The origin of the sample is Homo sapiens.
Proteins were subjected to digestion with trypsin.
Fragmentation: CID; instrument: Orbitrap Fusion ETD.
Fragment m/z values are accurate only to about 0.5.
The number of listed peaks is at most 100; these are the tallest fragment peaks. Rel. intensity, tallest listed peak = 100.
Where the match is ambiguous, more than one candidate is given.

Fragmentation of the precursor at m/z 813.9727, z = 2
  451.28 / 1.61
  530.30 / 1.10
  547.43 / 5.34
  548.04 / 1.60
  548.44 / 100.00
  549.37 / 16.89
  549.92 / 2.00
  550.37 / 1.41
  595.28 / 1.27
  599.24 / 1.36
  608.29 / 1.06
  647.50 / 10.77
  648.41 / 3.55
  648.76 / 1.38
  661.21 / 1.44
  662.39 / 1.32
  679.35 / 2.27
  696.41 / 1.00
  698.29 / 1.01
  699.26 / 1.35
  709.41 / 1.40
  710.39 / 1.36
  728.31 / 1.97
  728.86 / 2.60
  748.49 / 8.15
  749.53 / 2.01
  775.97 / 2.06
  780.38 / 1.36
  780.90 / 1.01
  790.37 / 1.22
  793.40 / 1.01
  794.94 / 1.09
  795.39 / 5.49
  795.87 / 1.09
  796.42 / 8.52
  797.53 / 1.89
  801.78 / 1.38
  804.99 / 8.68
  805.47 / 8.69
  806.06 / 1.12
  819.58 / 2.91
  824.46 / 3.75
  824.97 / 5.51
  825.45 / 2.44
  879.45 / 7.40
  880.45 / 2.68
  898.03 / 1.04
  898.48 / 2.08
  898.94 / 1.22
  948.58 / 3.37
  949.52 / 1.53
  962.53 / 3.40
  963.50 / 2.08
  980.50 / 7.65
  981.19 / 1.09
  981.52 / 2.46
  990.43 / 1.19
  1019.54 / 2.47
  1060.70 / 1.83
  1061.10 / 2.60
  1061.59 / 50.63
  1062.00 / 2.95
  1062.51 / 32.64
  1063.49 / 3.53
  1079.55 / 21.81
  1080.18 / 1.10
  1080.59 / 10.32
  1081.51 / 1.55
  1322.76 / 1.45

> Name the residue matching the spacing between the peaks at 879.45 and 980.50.
Between the peaks lies a gap of 101.05, matching threonine (T), for which the residue mass is 101.05.

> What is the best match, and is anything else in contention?
LLYAFAEATVPK(itraq8) - 99%

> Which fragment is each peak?
548.44 y2, 1061.59 b10-H2O, 1079.55 b10, 549.37 y2 iso1, 647.50 y3, 804.99 p-H2O^2+, 748.49 y4, 980.50 b9, 879.45 b8, 648.41 y3 iso1, 962.53 b9-H2O, 948.58 y6, 819.58 y5, 880.45 b8 iso1, 1019.54 y7, 679.35 b6, 749.53 y4 iso1, 949.52 y6 iso1

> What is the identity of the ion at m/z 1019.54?
For m/z 1019.54, the assignment is y7: the last 7 residues (AEATVPK), charge 1+.